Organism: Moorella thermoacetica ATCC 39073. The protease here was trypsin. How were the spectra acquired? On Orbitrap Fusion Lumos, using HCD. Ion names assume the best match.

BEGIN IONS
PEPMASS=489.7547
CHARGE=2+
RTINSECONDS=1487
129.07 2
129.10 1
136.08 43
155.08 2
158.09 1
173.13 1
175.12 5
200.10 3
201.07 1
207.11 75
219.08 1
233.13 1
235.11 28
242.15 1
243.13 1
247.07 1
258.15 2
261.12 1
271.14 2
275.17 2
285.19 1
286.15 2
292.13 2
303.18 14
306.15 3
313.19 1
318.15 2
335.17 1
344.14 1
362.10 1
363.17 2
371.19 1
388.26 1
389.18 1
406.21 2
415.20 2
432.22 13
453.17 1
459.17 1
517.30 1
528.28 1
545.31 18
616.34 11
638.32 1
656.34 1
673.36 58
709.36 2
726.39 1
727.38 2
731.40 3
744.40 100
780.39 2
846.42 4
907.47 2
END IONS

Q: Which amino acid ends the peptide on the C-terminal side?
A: The residue is arginine (R).

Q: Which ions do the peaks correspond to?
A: 129.07 is internal-AG, 136.08 is imm. Y, 158.09 is y1-NH3, 175.12 is y1, 200.10 is internal-AGA, 207.11 is a2, 235.11 is b2, 242.15 is internal-GAL, 243.13 is internal-LE, 286.15 is y3-NH3, 292.13 is internal-YAG, 303.18 is y3, 306.15 is b3, 313.19 is internal-AGAL, 335.17 is a4, 363.17 is b4, 371.19 is internal-GALE, 415.20 is y4-NH3, 432.22 is y4, 528.28 is y5-NH3, 545.31 is y5, 616.34 is y6, 656.34 is y7-NH3, 673.36 is y7, 726.39 is y8-H2O, 727.38 is y8-NH3, 744.40 is y8, 907.47 is y9

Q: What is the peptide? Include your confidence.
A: AYAGALEGAR
Match confidence: confident, 99%
Probably co-isolated: MDDVELQK (2+), giving 247.07 is b2, 275.17 is y2, 362.10 is b3, 388.26 is y3, 517.30 is y4, 731.40 is y6, 846.42 is y7